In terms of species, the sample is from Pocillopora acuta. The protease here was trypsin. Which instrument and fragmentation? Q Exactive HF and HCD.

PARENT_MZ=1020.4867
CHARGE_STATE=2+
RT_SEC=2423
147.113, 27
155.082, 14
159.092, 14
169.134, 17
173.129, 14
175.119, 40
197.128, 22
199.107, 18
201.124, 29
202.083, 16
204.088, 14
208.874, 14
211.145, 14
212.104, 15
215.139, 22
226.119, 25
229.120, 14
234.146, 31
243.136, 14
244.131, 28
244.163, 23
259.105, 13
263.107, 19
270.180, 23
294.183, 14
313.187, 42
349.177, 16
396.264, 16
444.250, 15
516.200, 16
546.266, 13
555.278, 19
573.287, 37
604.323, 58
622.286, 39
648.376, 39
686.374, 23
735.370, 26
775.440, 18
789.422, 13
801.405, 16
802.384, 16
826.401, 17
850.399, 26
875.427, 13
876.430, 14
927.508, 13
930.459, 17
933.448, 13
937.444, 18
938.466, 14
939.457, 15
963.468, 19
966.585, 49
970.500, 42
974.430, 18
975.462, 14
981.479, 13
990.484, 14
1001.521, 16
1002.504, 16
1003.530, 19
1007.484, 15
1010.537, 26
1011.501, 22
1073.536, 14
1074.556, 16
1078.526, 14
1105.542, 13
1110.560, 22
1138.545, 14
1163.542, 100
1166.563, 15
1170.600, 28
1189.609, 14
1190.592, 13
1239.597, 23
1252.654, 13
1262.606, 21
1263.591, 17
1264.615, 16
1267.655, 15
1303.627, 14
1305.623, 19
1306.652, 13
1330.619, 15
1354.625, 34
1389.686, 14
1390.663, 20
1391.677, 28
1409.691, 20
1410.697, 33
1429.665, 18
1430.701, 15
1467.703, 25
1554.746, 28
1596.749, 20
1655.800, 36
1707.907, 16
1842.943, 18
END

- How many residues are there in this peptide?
  Residue count: 17.

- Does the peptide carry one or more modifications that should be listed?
  Reportable modification: yes; carbamidomethylation on C13.

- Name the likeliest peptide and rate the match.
  VTDKEIDEFLDIC[Carbamidomethyl]IDSK - 0.90

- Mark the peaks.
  [(147.11, "y1+"), (173.13, "a2+"), (201.12, "b2+"), (234.15, "y2+"), (349.18, "y3+"), (444.25, "b4+"), (555.28, "b5-H2O+"), (573.29, "b5+"), (622.29, "y5+"), (686.37, "b6+"), (735.37, "y6+"), (801.41, "b7+"), (850.40, "y7+"), (1011.50, "parent-H2O++"), (1110.56, "y9+"), (1190.59, "b10+"), (1239.60, "y10+"), (1305.62, "b11+"), (1354.63, "y11+"), (1467.70, "y12+"), (1596.75, "y13+")]

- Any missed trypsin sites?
  1, located after K4.